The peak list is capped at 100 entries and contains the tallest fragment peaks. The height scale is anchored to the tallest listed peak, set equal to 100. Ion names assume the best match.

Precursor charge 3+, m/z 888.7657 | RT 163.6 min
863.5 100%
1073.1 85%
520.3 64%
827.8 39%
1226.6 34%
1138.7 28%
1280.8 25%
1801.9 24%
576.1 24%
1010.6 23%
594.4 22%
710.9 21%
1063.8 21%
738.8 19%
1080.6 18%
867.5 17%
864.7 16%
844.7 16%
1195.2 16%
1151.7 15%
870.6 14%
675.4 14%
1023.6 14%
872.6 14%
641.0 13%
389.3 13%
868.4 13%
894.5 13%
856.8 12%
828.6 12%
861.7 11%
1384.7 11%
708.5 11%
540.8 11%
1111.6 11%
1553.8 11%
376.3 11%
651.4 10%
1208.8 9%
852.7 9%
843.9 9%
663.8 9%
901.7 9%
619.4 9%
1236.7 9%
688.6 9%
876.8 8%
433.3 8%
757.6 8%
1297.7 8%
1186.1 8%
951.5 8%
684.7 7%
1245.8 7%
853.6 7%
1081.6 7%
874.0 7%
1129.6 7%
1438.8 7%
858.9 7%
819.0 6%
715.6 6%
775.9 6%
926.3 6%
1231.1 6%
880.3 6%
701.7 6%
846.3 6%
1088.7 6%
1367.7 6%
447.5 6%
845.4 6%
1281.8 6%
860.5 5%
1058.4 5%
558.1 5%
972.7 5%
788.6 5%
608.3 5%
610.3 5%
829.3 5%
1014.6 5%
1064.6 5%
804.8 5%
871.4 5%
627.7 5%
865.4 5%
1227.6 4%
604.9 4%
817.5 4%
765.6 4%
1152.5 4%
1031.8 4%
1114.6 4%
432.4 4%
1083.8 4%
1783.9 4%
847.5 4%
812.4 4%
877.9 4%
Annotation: 389.3 [y3]; 432.4 [y7(2+)]; 520.3 [y4]; 540.8 [b10(2+)]; 594.4 [b4]; 619.4 [y5]; 641.0 [b12(2+)]; 651.4 [b5]; 675.4 [b13-H2O(2+)]; 708.5 [b6]; 710.9 [b14-H2O(2+)]; 757.6 [y13(2+)]; 765.6 [b7]; 819.0 [b16-H2O(2+)]; 827.8 [b16(2+)]; 863.5 [y7]; 864.7 [y7 isotope]; 894.5 [b8]; 901.7 [b17(2+)]; 951.5 [b9]; 1010.6 [y8]; 1014.6 [b19-H2O(2+)]; 1023.6 [b19(2+)]; 1073.1 [b20(2+)]; 1080.6 [b10]; 1081.6 [b10 isotope]; 1111.6 [y9]; 1129.6 [b21-H2O(2+)]; 1138.7 [b21(2+)]; 1151.7 [b11]; 1152.5 [b11 isotope]; 1186.1 [b22-H2O(2+)]; 1195.2 [b22(2+)]; 1226.6 [y10]; 1227.6 [y10 isotope]; 1236.7 [b23-H2O(2+)]; 1245.8 [b23(2+)]; 1280.8 [b12]; 1281.8 [b12 isotope]; 1297.7 [y11]; 1367.7 [b13]; 1384.7 [y12]; 1438.8 [b14]; 1553.8 [b15]; 1783.9 [b17-H2O]; 1801.9 [b17]
First choice: (+229.16)-GPPLGGGEGEAESADTM(+15.99)PFVMLTR
ID confidence: high
Monoisotopic mass: 2663.2774 Da; Precursor mass error: -0.8 ppm; Cleavages seen: 19 of 23; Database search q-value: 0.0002; From protein: Regulator of nonsense transcripts 2 (UPF2, Q9HAU5); Location: 1153-1176; Organism: Homo sapiens; Observed mass: 2663.275 Da; Residues the ladder does not order: G1-L4, P18-F19

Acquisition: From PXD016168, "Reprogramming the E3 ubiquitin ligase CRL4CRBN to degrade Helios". The biological material was derived from Homo sapiens. Recorded for this sample: run type: fraction series; strain: Jurkat; material: cells; health: T-cell acute lymphoblastic leukemia cell line; time: 4 hours; tmt channels: vehicle (DMSO) x3, ALV1 1 µM, ALV2 1 µM; fraction: 18. Protein digestion was performed with trypsin. Spectra from Orbitrap Fusion Lumos, fragmentation method CID. Low-resolution MS/MS; allow 0.5 m/z on fragment masses.